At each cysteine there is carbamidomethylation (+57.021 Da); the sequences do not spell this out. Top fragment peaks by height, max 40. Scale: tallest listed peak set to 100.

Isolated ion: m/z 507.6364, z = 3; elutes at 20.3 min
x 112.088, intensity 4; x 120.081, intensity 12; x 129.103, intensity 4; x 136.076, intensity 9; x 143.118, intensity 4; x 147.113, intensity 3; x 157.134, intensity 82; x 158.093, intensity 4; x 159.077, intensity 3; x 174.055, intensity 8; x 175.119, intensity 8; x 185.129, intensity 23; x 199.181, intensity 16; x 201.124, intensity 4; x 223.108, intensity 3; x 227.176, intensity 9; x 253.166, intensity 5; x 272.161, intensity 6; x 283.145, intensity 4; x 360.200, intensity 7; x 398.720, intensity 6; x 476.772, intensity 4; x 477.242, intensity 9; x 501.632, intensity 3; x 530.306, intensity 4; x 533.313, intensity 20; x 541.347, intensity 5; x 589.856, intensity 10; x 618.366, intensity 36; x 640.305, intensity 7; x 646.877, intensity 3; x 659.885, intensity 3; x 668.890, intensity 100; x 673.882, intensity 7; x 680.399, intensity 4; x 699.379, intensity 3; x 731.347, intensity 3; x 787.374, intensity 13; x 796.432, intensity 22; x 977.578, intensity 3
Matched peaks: [(175.12, "y1"), (360.20, "y3"), (699.38, "y6"), (796.43, "y7"), (398.72, "y7++"), (476.77, "y8++"), (533.31, "y9++"), (589.86, "y10++"), (618.37, "y11++"), (668.89, "y12++"), (185.13, "b2"), (158.09, "y1-NH3"), (659.89, "y12-H2O++"), (157.13, "a2"), (501.63, "parent-H2O+++"), (159.08, "int. TG"), (199.18, "int. IL-CO"), (227.18, "int. IL"), (272.16, "int. ITG"), (112.09, "immonium R-NH3")]
Putative peptide: AITGILRPPLEQGR - confident, 99%
PTMs: none
Precursor mass error: +2.6 ppm
Matched intensity: 76%
Backbone bonds with an ion: 9 of 13
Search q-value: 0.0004
Protein match: Periplakin (PPL, O60437)
Residues: 524-537
Taxon: Homo sapiens

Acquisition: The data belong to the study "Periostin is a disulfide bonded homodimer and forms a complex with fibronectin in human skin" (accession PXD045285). Derived from Homo sapiens. Experimental condition: material: skin; fraction: lower gel band. Cleaved with trypsin. Note that the data were acquired on Orbitrap Eclipse with HCD fragmentation.